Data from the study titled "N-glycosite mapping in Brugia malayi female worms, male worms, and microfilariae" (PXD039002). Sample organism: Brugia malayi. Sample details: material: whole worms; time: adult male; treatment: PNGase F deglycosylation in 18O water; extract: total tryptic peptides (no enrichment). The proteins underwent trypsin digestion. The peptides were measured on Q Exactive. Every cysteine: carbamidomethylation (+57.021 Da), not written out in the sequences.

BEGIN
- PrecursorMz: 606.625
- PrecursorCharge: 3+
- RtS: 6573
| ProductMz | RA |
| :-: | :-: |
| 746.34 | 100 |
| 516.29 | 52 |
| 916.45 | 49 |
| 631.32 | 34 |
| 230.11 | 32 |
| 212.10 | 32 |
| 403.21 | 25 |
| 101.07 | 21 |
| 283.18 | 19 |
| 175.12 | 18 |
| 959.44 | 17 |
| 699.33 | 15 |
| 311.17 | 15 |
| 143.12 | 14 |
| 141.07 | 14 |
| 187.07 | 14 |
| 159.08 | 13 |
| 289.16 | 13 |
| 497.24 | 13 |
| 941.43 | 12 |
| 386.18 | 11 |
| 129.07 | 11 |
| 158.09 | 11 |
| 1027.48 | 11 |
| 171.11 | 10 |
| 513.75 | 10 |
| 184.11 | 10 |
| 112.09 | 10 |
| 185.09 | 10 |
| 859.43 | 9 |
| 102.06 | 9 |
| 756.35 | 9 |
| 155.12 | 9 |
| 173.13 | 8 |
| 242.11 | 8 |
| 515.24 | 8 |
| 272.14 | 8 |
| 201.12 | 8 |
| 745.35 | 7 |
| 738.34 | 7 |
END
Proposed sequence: AGTVGEGTTQGLDDLNNR (99%)
Modifications: none; Elemental formula: C72H120N24O31; Backbone bonds with an ion: 12 of 17; Species: Brugia malayi; Peptide ends: one end was not made by the enzyme; Residues the ladder does not order: A1-G2, G5-E6, G7-Q10
Fragment annotation:
746.34	y6
516.29	y4
916.45	y8
631.32	y5
230.11	b3
212.10	b3-H2O
403.21	y3
101.07	a2
175.12	y1
959.44	b11
311.17	b4-H2O
143.12	int. GL-CO
141.07	int. GT-H2O
187.07	int. GE
159.08	int. GT
289.16	y2
497.24	b6-H2O
941.43	b11-H2O
386.18	y3-NH3
129.07	b2
158.09	y1-NH3
1027.48	y9-NH3
171.11	int. GL
513.75	y9-H2O++
112.09	Imm-R-NH3
859.43	y7
102.06	Imm-E
756.35	b9-H2O
173.13	int. TV-CO
515.24	b6
272.14	y2-NH3
201.12	int. TV
745.35	y14++